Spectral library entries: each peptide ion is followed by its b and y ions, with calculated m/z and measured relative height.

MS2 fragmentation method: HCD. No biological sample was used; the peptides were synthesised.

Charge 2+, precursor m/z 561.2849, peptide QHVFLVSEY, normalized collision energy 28
182.081 100 y(1)
266.125 9 b(2)
311.124 9 y(2)
313.176 2 b(5)++
362.711 3 b(6)++
365.193 20 b(3)
398.156 18 y(3)
406.227 3 b(7)++
497.224 2 y(4)
512.262 12 b(4)
610.308 2 y(5)
625.346 52 b(5)
724.414 78 b(6)
811.446 24 b(7)
940.489 27 b(8)

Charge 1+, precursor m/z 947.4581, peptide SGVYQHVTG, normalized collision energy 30
244.129 15 b(3)
407.193 12 b(4)
413.214 39 y(4)
535.251 14 b(5)
541.273 7 y(5)
672.310 100 b(6)
704.336 6 y(6)
771.378 81 b(7)
872.426 15 b(8)

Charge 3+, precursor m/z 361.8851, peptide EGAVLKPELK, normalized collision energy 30
147.113 14 y(1)
187.071 2 b(2)
243.650 7 y(4)++
258.108 2 b(3)
260.197 34 y(2)
299.682 1 b(6)++
307.697 9 y(5)++
364.239 14 y(6)++
389.239 5 y(3)
413.773 14 y(7)++
449.292 4 y(8)++
477.803 5 y(9)++
486.292 100 y(4)
614.387 25 y(5)
727.471 15 y(6)
826.540 2 y(7)

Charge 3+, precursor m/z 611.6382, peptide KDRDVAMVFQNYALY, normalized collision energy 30
182.081 100 y(1)
295.165 48 y(2)
366.202 2 y(3)
408.705 3 b(7)++
458.239 10 b(8)++
515.257 3 b(4)
531.774 10 b(9)++
595.803 27 b(10)++
614.326 2 b(5)
652.824 97 b(11)++
685.363 7 b(6)
734.356 43 b(12)++
769.875 58 b(13)++
771.367 3 y(6)
816.403 8 b(7)
826.417 19 b(14)++
915.472 12 b(8)
1062.540 5 b(9)
1190.599 3 b(10)
1304.642 2 b(11)

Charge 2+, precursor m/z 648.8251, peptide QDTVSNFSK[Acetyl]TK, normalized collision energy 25
147.113 11 y(1)
244.093 20 b(2)
248.160 12 y(2)
345.140 13 b(3)
418.266 6 y(3)
444.209 3 b(4)
476.759 3 y(8)++
505.298 23 y(4)
652.366 24 y(5)
766.409 29 y(6)
853.441 100 y(7)
952.510 22 y(8)
1049.490 2 b(9)
1150.537 3 b(10)
1168.584 10 y(10)

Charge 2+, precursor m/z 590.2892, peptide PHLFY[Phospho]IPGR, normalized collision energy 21
175.119 4 y(1)
235.119 100 b(2)
248.139 5 b(4)++
329.193 17 y(3)
348.203 20 b(3)
416.691 5 y(6)++
442.277 5 y(4)
495.271 8 b(4)
541.763 52 y(8)++
685.307 15 y(5)
738.301 4 b(5)
832.375 65 y(6)
851.385 14 b(6)
945.459 87 y(7)

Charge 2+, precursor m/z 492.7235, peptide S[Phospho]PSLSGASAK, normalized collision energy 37
147.113 84 y(1)
218.150 34 y(2)
265.058 13 b(2)
305.182 33 y(3)
376.219 9 y(4)
409.224 13 y(9)++
433.241 37 y(5)
520.273 100 y(6)
633.357 56 y(7)
720.389 39 y(8)

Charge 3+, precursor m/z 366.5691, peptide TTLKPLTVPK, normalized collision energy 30
147.113 16 y(1)
203.103 13 b(2)
244.166 100 y(2)
327.713 12 y(6)++
343.234 10 y(3)
391.760 9 y(7)++
444.282 13 y(4)
498.826 5 y(9)++
557.366 5 y(5)
654.419 74 y(6)
755.466 2 b(7)
782.513 8 y(7)